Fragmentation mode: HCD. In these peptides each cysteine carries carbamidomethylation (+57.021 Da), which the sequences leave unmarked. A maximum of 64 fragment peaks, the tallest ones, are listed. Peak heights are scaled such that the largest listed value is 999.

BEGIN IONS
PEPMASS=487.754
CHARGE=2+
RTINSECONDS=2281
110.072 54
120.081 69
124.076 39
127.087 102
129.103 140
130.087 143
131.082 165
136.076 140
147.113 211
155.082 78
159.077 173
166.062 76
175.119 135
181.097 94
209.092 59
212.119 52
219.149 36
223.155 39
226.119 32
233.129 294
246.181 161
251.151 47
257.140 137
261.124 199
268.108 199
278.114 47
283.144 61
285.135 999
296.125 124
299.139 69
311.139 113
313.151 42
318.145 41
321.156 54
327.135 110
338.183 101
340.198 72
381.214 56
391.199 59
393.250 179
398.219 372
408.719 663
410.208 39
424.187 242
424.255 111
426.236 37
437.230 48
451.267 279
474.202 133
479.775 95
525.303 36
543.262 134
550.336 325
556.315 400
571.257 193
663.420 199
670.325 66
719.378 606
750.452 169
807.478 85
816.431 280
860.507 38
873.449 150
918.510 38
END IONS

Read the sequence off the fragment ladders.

The neutral mass is 973.493 Da for the 2+ precursor at m/z 487.754.

y ladder, read from the C-terminal end, beginning with water plus a proton (19.018):
y1 147.113: +128.095 = K
y2 246.181: +99.068 = V
y3 393.250: +147.069 = F
y4 556.315: +163.065 = Y
y5 719.378: +163.063 = Y
y6 816.431: +97.053 = P
y7 873.449: +57.018 = G
Beyond the last y ion, up to the whole peptide (MH+): 101.05 = T

The peptide in the match is TGPYYFVK, at 973.491 Da by calculation.

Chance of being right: 0.99
Peak identities: 408.719 is y6++, 719.378 is y5+, 556.315 is y4+, 816.431 is y6+, 424.187 is int(PYY), 147.113 is y1+, 571.257 is int(PYYF), 393.250 is y3+, 159.077 is b2+, 131.082 is a2+, 246.181 is y2+, 873.449 is y7+, 130.087 is y1-NH3+, 136.076 is imm. Y, 129.103 is y1-H2O+, 474.202 is int(YYF), 120.081 is imm. F, 670.325 is int(PYYFV), 437.230 is y7++, 318.145 is int(GPY), 410.208 is int(YFV)